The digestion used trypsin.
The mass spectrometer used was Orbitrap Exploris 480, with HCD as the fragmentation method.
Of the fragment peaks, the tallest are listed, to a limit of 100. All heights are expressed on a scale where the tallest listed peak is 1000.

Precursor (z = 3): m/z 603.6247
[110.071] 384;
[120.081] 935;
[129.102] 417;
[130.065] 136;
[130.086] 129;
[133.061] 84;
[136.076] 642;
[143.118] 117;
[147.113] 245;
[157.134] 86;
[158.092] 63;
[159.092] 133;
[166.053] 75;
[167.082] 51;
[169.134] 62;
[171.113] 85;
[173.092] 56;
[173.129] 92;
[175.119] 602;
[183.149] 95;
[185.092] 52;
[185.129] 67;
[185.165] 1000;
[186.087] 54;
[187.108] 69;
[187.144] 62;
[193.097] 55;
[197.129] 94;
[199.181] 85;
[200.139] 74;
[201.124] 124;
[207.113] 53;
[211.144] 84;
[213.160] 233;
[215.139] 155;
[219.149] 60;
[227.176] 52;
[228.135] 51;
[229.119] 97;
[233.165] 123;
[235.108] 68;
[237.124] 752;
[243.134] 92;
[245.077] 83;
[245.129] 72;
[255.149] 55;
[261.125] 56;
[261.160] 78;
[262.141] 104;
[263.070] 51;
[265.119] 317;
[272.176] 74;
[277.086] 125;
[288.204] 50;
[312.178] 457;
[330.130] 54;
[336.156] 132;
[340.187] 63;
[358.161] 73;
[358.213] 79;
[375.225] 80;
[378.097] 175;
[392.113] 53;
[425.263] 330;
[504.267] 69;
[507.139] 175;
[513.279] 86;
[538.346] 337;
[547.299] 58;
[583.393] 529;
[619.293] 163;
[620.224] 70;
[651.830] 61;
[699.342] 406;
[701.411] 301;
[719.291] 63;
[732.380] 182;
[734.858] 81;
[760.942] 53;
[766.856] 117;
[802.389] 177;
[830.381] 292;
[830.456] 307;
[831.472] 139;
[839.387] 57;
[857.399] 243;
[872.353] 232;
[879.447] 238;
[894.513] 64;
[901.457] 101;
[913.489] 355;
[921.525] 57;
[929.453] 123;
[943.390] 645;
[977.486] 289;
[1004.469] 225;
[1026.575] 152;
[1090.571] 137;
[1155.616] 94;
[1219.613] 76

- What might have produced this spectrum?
  IVDDM[Oxidation]ELM[Oxidation]EYLIHR
Conf.: high

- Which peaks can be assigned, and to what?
  175.119,y1
312.178,y2
425.263,y3
538.346,y4
701.411,y5
830.456,y6
977.486,y7
1090.571,y8
1219.613,y9
213.160,b2
719.291,b6
158.092,y1-NH3
913.489,y7-CH4SO
1026.575,y8-CH4SO
1155.616,y9-CH4SO
839.387,y13-H2O++
185.165,a2
330.130,int(VDD)
378.097,int(DDM[Oxidation])
392.113,int(DM[Oxidation]E)
507.139,int(DDM[Oxidation]E)
110.071,immonium H
136.076,immonium Y

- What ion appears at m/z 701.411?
  Ion y5 is the peak at m/z 701.411: the last 5 residues (YLIHR), charge 1+.

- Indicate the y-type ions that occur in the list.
  y1, y2, y3, y4, y5, y6, y7, y8 and y9.

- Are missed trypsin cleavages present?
  Zero missed sites.

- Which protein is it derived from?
  PceT protein (pceT, Q6EXA6), residues 216 to 229 (not unique: other genes encoding it, 1).